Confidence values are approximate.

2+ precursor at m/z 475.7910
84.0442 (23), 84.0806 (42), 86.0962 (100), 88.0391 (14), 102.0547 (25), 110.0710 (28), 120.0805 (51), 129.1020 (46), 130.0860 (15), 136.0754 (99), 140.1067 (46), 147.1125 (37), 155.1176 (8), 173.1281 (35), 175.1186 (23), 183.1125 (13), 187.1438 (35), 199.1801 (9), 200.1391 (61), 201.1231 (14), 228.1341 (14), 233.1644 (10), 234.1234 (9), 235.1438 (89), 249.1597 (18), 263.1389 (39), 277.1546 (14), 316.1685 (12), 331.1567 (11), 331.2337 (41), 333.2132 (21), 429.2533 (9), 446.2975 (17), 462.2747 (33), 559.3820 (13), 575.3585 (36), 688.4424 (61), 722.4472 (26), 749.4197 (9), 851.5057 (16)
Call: VYLLMK(prop)K (90%)
Elemental formula: C46H79N9O10S
Monoisotopic mass: 949.5671 Da
Mass error: +0.4 ppm
Bond coverage: 6 of 6
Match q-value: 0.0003
Protein match: DNA-directed RNA polymerases I, II, and III subunit RPABC3 (POLR2H, P52434)
Position in protein: 141-147
Protein's organism: Homo sapiens
Interpreted peaks: 86.0962 -> immonium L/I | 136.0754 -> immonium Y | 235.1438 -> a2 | 688.4424 -> y5 | 129.1020 -> y1-H2O | 84.0806 -> immonium K-NH3 | 331.2337 -> y2 | 263.1389 -> b2 | 147.1125 -> y1 | 575.3585 -> y4 | 462.2747 -> y3 | 249.1597 -> internal-YL-CO | 851.5057 -> y6 | 130.0860 -> y1-NH3 | 277.1546 -> internal-YL | 316.1685 -> internal-MK(prop) | 429.2533 -> internal-LMK(prop)

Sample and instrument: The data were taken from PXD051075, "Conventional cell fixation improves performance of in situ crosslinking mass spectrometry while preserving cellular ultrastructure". Species listed for the study: Escherichia coli and Homo sapiens. Conditions of this sample: strain: A549; material: cells; treatment: 4% formaldehyde fixation; dose: 1 mM labeling reagent; time: 30 min labeling; medium: Ham's F-12K with 10% FBS. Protease: trypsin. Setup: Orbitrap Eclipse, HCD.